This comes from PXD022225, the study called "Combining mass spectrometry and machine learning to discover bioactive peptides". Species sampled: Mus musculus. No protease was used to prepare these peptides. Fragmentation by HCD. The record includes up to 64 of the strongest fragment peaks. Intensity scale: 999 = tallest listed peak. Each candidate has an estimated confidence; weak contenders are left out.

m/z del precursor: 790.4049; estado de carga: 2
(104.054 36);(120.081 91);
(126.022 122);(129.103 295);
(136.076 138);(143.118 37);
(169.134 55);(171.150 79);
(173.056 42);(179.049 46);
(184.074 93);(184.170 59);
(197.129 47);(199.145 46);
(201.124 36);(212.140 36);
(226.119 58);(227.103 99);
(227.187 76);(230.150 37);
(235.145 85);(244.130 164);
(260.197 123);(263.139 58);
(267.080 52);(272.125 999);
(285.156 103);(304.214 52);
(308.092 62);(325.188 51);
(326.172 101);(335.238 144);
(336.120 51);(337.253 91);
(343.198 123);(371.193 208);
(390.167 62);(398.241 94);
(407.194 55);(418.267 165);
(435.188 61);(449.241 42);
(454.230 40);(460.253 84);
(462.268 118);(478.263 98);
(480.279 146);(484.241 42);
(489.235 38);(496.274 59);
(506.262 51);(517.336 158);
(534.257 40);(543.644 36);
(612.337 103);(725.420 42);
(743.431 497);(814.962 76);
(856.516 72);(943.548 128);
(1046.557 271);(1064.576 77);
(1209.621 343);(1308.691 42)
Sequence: GDVVYCSLPEVGTKL [firm, 99%]
Modifications: none
Formula: C70H114N16O23S
Precursor error: -0.7 ppm
Intensity explained: 62%
Neutral mass: 1578.795 Da
Order taken from the database: G1-D2, P9-E10, G12-T13, K14-L15
Identified fragments: b3 272.125 | y7 743.431 | y11 1209.621 | y10 1046.557 | b4 371.193 | y4 418.267 | a3 244.130 | y5 517.336 | Y immonium 136.076 | y9 943.548 | a4 343.198 | y2 260.197 | PEVGTK internal 612.337 | PEV internal 326.172 | PE internal 227.103 | VY-CO internal 235.145 | VV-CO internal 171.150 | y8 856.516 | VY internal 263.139 | YC internal 267.080 | a5 506.262 | VV internal 199.145 | y7-H2O 725.420 | b2 173.056 | y12 1308.691 | PEVGT internal 484.241 | b5 534.257 | TK internal 230.150 | TK-H2O internal 212.140 | SL internal 201.124